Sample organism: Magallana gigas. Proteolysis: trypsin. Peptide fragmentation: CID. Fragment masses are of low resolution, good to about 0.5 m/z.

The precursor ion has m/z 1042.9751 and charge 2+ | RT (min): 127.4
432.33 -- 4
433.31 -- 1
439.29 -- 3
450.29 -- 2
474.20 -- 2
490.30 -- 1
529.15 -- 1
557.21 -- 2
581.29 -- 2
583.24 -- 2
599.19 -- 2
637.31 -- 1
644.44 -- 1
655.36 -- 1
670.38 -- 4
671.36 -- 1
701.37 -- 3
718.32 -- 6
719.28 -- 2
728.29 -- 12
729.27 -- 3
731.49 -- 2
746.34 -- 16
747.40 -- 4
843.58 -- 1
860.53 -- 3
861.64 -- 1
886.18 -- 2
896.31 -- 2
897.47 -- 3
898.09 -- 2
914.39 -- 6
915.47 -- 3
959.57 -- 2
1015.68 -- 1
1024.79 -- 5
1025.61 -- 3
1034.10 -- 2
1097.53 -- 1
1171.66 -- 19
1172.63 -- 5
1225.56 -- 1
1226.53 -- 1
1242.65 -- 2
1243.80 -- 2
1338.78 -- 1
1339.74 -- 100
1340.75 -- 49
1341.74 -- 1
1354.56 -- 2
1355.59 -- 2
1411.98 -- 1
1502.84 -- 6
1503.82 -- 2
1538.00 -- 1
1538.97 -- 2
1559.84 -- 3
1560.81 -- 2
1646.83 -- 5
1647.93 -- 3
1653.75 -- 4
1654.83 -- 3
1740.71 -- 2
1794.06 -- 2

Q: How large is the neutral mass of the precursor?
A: Neutral mass: 2083.936 Da; formula: (m/z − 1.00728) × 2.

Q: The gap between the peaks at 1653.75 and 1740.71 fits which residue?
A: Observed difference: 86.96. Matching residue: serine (S). Residue mass: 87.03.

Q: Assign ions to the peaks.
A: 432.33 = y4, 731.49 = y6 +WI, 860.53 = y7 +E, 959.57 = y8 +V, 1171.66 = y10 +PD, 1339.74 = y12 +PA, 670.38 = y12(2+), 1502.84 = y13 +Y, 1559.84 = y14 +G, 1646.83 = y15 +S, 439.29 = b3 +C[Carbamidomethyl]MF, 583.24 = b5 +SG, 746.34 = b6 +Y, 914.39 = b8 +PA, 1225.56 = b11 +PDV, 1354.56 = b12 +E, 1653.75 = b14 +WI, 1740.71 = b15 +S, 728.29 = b6-18, 718.32 = a6, 1034.10 = precursor-18(2+), 433.31 = y4 13C, 747.40 = b6 13C, 861.64 = y7 13C, 915.47 = b8 13C, 1172.63 = y10 13C, 1340.75 = y12 13C, 1355.59 = b12 13C, 1503.82 = y13 13C, 1560.81 = y14 13C, 1647.93 = y15 13C, 1654.83 = b14 13C

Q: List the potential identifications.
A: C[Carbamidomethyl]MFSGYPAPDVEWISPTK (near certain)

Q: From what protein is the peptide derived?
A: Ig-like domain-containing protein (A0A8W8NE56), residues 252 to 269; it is shared, with other genes numbering 5.